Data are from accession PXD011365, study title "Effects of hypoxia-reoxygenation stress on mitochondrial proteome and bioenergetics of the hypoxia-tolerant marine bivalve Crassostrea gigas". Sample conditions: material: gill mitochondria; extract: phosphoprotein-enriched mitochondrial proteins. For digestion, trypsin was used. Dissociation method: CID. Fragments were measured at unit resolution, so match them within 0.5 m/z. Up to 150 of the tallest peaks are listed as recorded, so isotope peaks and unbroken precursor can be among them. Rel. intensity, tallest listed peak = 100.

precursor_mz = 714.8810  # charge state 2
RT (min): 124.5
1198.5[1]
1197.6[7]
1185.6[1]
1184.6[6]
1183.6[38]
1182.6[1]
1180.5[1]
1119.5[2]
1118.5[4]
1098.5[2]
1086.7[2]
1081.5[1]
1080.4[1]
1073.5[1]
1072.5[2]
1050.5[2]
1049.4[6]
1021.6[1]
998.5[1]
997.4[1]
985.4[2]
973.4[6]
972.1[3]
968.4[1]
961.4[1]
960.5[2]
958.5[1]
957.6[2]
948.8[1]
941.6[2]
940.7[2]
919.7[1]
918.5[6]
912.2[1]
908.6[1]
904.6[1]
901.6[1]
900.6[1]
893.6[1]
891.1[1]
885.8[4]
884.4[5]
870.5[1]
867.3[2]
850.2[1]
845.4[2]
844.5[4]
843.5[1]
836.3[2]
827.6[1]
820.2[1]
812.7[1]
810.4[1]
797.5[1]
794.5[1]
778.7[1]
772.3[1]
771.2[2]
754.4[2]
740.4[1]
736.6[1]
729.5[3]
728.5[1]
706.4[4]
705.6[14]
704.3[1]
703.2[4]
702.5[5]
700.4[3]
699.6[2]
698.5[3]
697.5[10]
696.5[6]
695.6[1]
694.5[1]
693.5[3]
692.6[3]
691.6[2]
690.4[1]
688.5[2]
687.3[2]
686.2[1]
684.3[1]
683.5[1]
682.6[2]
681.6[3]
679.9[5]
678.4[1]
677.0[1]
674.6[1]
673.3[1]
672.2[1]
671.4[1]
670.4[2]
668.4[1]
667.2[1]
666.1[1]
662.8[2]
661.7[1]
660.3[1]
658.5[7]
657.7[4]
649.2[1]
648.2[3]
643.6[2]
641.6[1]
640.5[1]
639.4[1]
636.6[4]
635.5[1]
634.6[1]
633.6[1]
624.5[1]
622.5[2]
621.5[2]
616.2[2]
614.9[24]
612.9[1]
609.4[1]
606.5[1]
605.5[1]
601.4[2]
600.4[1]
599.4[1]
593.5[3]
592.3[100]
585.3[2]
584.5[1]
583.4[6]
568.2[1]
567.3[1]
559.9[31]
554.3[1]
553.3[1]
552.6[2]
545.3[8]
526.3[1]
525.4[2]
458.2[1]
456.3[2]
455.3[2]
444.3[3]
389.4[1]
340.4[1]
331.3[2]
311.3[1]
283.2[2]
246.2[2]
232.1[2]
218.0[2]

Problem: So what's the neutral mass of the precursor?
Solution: Mass (neutral) 1427.747 Da, computed as (m/z − 1.00728) × 2.

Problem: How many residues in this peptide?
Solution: It has 13 residues.

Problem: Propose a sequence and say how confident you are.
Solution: NMPIEDAITLVGR
ID confidence: confident, 99%

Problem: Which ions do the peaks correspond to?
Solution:
| m/z | ion |
|---|---|
| 246.2 | b2 |
| 331.3 | y3 |
| 444.3 | y4 |
| 545.3 | y5 |
| 592.3 | y11^2+ |
| 658.5 | y6 |
| 705.6 | precursor-H2O^2+ |
| 729.5 | y7 |
| 844.5 | y8 |
| 845.4 | y8 isotope |
| 867.3 | b8-NH3 |
| 884.4 | b8 |
| 973.4 | y9 |
| 985.4 | b9 |
| 1183.6 | y11 |
| 1184.6 | y11 isotope |
| 1197.6 | b11 |
| 1198.5 | b11 isotope |

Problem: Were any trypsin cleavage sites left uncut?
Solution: No missed sites.

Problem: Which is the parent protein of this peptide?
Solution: RRM domain-containing protein (A0A8W8KDU7), residues 426 to 438 (not unique: other genes encoding it, 4).

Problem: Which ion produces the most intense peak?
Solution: The ion y11^2+ gives the peak at m/z 592.3; it corresponds to the last 11 residues (PIEDAITLVGR), charge 2+.